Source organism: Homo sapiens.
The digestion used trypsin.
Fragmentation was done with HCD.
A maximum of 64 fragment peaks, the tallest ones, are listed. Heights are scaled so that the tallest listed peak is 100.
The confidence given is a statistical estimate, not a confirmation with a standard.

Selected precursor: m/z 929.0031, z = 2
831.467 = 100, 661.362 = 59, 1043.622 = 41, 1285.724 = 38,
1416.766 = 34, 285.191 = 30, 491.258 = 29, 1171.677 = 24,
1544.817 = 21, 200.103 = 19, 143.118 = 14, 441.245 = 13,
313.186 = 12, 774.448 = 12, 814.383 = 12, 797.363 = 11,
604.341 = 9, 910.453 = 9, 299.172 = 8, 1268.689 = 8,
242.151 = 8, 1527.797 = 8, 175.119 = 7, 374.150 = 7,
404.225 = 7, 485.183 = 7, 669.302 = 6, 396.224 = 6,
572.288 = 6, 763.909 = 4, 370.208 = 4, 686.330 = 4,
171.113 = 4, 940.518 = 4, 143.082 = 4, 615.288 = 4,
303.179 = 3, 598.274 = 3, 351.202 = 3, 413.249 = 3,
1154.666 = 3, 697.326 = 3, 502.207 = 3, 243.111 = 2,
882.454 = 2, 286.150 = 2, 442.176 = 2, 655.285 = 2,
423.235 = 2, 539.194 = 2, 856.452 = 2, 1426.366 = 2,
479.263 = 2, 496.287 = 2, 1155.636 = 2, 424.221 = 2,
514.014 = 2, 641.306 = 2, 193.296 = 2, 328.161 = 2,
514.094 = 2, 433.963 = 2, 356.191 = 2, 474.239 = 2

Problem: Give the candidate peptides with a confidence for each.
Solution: AAGIQMNQIVGLGISTQR
Confidence: 0.99

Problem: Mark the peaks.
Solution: {"143.082": "b(2)", "143.118": "internal GI-CO", "171.113": "internal GI", "175.119": "y(1)", "200.103": "b(3)", "242.151": "internal IQ", "243.111": "internal NQ", "285.191": "a(4)", "286.150": "y(2)-NH3", "299.172": "internal GIQ", "303.179": "y(2)", "313.186": "b(4)", "356.191": "internal NQI", "370.208": "internal AGIQ", "374.150": "internal QMN", "404.225": "y(3)", "413.249": "a(5)", "423.235": "b(5)-H2O", "424.221": "b(5)-NH3", "441.245": "b(5)", "491.258": "y(4)", "502.207": "internal QMNQ", "572.288": "b(6)", "604.341": "y(5)", "661.362": "y(6)", "669.302": "b(7)-NH3", "686.330": "b(7)", "763.909": "y(14)-H2O^2", "774.448": "y(7)", "797.363": "b(8)-NH3", "814.383": "b(8)", "831.467": "y(8)", "910.453": "b(9)-NH3", "1043.622": "y(10)", "1154.666": "y(11)-NH3", "1171.677": "y(11)", "1268.689": "y(12)-NH3", "1285.724": "y(12)", "1416.766": "y(13)", "1527.797": "y(14)-NH3", "1544.817": "y(14)"}